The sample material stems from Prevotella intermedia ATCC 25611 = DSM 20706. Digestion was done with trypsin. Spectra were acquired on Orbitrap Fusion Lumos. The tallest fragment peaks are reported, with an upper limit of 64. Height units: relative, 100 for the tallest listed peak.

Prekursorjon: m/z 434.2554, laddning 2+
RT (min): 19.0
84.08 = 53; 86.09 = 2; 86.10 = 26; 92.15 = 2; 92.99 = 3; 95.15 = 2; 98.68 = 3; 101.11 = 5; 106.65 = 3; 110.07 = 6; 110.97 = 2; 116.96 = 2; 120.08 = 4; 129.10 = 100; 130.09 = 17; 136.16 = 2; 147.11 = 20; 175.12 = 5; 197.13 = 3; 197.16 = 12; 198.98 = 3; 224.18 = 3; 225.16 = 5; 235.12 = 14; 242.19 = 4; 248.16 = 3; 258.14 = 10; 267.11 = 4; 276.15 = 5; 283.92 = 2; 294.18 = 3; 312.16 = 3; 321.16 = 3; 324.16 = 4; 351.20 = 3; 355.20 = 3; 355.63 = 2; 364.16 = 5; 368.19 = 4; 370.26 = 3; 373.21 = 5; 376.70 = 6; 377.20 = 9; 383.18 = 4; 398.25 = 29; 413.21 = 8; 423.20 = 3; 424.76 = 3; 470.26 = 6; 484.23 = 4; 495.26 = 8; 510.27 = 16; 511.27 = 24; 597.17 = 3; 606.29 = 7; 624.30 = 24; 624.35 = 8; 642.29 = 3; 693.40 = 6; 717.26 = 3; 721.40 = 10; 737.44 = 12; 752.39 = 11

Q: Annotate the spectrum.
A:
  129.10 y1-18
  84.08 imm. K-17
  398.25 b3
  86.10 imm. L/I
  147.11 y1
  130.09 y1-17
  721.40 b6
  258.14 y2-18
  693.40 a6
  470.26 y4
  101.11 imm. K
  373.21 y3
  276.15 y2
  324.16 internal PPE
  248.16 b4^2
  370.26 a3
  355.20 y3-18

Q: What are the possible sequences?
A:
1. RLQPPEK - good, 85%
Looks chimeric with: IKEGSGFK (2+, m/z 433.24): b2 242.19, y2 294.18, y3 351.20, y5 495.26, y6 624.30, y7 752.39